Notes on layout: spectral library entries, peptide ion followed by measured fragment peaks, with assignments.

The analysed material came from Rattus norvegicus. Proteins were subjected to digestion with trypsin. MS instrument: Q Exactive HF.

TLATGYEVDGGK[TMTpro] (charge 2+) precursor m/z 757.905
136.076	233	immonium Y
173.092	72	internal AT
187.144	427	a2
193.097	94	internal GY-CO
212.103	63	?
215.139	357	b2
221.092	71	internal GY
230.170	74	?
265.118	31	internal YE-CO
268.166	46	b3-H2O
286.176	145	b3
293.113	90	internal YE
304.129	33	internal TGY-H2O
305.214	43	tag ion
322.140	99	internal TGY
350.135	68	internal GYE
365.182	64	?
408.224	35	?
423.187	32	?
426.234	62	b5-H2O
433.172	31	?
451.182	98	internal TGYE
451.320	145	y1
504.209	32	?
508.341	166	y2
522.219	35	?
561.303	31	?
565.363	725	y3
589.298	61	b6-H2O
662.380	36	y4-H2O
680.390	999	y4
718.342	54	b7-H2O
779.458	601	y5
890.491	106	y6-H2O
908.500	436	y6
1071.565	137	y7
1128.586	220	y8
1229.633	86	y9
1300.671	55	y10
1513.969	40	?
How sure: 99%